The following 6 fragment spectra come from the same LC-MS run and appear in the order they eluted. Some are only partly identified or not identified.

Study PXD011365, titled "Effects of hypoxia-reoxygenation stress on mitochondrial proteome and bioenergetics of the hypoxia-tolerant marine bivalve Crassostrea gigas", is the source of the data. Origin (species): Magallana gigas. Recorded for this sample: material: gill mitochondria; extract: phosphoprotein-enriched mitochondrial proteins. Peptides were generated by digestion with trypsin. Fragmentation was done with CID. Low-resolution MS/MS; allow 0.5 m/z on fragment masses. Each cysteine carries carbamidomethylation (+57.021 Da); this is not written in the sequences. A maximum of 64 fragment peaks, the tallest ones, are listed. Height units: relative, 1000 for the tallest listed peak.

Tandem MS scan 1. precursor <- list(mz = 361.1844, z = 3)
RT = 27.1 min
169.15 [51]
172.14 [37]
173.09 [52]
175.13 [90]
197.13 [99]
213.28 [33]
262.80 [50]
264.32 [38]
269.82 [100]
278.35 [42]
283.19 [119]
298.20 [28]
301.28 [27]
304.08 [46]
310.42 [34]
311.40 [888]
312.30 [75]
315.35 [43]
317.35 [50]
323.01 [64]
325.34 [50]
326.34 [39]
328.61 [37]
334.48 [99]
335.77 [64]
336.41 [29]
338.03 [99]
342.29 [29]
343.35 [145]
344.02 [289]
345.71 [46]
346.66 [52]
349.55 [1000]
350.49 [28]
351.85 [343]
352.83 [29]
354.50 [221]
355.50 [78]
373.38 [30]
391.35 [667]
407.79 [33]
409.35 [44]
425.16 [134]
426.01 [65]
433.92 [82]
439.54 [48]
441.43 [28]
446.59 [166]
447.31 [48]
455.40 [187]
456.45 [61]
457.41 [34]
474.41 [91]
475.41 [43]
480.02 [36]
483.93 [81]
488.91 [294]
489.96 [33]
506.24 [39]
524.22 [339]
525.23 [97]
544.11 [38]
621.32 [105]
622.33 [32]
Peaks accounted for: nothing assigned
Proposed peptides: unknown

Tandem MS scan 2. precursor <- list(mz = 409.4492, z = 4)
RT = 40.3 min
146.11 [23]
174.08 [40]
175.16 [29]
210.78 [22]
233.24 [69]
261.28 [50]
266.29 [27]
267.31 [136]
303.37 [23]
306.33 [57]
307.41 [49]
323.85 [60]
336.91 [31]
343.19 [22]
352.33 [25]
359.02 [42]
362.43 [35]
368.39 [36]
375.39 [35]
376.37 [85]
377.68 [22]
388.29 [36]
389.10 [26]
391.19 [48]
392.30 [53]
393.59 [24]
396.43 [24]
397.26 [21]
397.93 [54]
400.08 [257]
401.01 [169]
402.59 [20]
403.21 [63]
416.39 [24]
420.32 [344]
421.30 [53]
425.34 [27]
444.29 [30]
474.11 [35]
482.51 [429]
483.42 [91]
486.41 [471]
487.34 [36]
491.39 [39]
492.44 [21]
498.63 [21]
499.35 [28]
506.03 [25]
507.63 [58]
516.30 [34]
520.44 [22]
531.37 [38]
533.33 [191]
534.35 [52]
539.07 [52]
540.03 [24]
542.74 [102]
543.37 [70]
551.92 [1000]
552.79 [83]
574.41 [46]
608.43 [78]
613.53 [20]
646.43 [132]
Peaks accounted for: nothing assigned
Proposed peptides: no confident match

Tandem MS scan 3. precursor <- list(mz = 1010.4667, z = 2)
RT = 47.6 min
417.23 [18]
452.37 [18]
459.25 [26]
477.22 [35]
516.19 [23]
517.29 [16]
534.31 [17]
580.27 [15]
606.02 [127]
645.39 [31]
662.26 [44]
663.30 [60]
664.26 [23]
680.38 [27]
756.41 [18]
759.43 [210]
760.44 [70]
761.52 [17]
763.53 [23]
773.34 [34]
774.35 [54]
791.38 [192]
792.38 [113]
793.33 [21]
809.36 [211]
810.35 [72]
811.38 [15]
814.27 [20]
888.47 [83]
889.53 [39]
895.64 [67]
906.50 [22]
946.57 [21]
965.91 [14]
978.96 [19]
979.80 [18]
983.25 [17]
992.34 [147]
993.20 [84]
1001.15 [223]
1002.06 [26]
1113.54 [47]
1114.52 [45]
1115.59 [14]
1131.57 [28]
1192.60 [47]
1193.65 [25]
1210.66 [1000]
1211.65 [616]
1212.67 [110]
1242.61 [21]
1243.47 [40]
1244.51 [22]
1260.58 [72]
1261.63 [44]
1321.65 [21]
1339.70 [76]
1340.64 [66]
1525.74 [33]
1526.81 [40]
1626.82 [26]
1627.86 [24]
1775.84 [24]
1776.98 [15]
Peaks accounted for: nothing assigned
Proposed peptides: unidentified

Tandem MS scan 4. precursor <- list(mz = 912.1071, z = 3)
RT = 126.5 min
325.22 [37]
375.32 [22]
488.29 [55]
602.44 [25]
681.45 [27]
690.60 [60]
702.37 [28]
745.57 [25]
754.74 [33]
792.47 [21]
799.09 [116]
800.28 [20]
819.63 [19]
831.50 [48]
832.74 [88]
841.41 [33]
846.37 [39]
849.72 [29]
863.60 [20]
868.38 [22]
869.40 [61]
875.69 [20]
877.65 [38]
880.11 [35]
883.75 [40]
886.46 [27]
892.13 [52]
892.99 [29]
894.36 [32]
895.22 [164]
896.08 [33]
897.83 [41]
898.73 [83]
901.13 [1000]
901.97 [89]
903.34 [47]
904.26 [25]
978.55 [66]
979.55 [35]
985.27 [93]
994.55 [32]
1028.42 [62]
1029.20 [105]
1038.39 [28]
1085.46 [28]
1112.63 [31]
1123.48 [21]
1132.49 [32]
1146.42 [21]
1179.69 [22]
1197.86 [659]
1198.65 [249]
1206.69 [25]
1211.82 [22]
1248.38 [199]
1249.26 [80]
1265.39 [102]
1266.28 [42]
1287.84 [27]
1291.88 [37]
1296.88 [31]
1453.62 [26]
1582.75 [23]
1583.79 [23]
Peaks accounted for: nothing assigned
Proposed peptides: unassigned

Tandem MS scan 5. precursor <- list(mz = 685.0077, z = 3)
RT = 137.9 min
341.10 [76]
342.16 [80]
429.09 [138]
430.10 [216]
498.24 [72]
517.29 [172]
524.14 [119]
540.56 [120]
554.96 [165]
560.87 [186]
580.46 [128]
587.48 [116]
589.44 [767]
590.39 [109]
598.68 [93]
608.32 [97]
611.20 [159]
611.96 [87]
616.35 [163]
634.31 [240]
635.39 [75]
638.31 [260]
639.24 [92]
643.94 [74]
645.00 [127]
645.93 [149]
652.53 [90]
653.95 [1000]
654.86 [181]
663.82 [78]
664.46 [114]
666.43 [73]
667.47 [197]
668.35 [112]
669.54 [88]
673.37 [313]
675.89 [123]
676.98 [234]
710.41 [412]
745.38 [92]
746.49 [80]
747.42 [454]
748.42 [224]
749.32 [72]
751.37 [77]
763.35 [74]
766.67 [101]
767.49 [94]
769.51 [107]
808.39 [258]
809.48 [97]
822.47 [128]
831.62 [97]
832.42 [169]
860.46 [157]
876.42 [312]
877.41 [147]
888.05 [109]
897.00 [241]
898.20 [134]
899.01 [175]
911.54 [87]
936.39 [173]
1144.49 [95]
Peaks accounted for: nothing assigned
Proposed peptides: not identified

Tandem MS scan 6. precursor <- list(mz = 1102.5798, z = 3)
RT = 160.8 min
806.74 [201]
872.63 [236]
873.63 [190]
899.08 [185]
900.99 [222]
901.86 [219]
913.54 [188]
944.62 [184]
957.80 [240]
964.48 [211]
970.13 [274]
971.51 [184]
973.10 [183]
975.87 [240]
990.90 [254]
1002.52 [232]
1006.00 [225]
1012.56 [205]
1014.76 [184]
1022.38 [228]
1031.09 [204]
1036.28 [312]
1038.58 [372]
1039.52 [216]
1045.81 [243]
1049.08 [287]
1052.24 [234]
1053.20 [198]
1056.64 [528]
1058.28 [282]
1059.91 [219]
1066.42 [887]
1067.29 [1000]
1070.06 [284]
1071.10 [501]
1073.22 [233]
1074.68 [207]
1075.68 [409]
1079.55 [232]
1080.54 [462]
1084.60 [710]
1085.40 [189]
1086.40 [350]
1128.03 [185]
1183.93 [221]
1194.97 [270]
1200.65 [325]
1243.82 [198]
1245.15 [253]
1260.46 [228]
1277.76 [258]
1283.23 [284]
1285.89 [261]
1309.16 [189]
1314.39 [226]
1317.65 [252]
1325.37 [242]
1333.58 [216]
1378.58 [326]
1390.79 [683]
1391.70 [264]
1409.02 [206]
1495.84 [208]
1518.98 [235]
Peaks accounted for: nothing assigned
Proposed peptides: none found